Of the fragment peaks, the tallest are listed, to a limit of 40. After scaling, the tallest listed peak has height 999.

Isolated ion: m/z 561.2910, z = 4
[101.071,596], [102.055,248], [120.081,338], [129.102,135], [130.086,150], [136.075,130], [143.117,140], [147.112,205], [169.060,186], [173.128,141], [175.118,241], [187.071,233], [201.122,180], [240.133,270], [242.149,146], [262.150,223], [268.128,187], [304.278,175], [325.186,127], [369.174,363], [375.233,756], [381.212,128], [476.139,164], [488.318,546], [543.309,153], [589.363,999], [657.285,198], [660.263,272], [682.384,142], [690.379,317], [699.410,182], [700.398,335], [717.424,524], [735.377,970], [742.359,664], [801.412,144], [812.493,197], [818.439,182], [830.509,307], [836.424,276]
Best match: SYRPTHPDC(cam)QAVLQTLLSR - 99%
Modified residues: carbamidomethylation on C9; Formula: C96H156N30O30S; Calculated mass: 2241.1324 Da; Precursor mass error: +1.1 ppm; Matched intensity: 54%; Backbone bonds with an ion: 9 of 18; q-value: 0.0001; Protein: Trinucleotide repeat-containing gene 6B protein (TNRC6B, Q9UPQ9); Position in protein: 592-610; Neutral mass: 2241.135 Da; Order taken from the database: S1-H6, P7-A11
Ions assigned:
175.118	y1
262.150	y2
375.233	y3
488.318	y4
589.363	y5
717.424	y6
830.509	y7
742.359	b6
657.285	b11^2
699.410	y6-H2O
700.398	y6-NH3
812.493	y7-H2O
173.128	int LS-CO
201.122	int LS
242.149	int LQ
101.071	imm(Q)
136.075	imm(Y)

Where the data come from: The analysed material came from Homo sapiens. Protease for the digest: trypsin. Peptides were fragmented with HCD and the spectra were recorded on LTQ Orbitrap Velos.